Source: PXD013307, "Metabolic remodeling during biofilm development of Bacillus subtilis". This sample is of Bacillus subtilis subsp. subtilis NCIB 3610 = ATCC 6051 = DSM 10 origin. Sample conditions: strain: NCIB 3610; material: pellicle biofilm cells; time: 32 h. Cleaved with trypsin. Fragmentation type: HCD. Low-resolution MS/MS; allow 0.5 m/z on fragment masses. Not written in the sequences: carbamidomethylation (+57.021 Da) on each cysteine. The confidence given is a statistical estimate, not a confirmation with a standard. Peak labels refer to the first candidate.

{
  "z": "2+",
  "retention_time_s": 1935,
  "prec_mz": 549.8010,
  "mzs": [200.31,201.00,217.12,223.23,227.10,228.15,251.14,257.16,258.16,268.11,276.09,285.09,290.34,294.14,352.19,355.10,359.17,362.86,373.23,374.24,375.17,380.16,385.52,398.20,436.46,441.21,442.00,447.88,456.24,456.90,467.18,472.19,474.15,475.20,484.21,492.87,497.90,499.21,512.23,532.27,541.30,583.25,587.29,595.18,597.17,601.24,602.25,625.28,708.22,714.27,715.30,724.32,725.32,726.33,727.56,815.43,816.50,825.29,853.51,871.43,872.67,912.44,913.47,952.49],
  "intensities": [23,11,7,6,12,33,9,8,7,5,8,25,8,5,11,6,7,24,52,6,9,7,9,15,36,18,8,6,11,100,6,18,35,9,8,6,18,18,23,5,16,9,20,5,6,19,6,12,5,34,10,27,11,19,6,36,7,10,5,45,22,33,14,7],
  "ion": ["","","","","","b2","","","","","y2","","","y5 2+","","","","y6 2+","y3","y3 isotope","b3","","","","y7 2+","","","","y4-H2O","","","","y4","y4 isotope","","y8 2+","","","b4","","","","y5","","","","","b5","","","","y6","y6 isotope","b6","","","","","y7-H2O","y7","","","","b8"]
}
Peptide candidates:
* NIFHITPEK - 0.99
Monoisotopic mass: 1097.5869 Da
Intensity explained: 39%
Bond coverage: 8 of 8
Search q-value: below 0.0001
From protein: Probable phosphatase YqeG (yqeG, P54452)
Species: Bacillus subtilis
Residues whose order the peaks leave open: none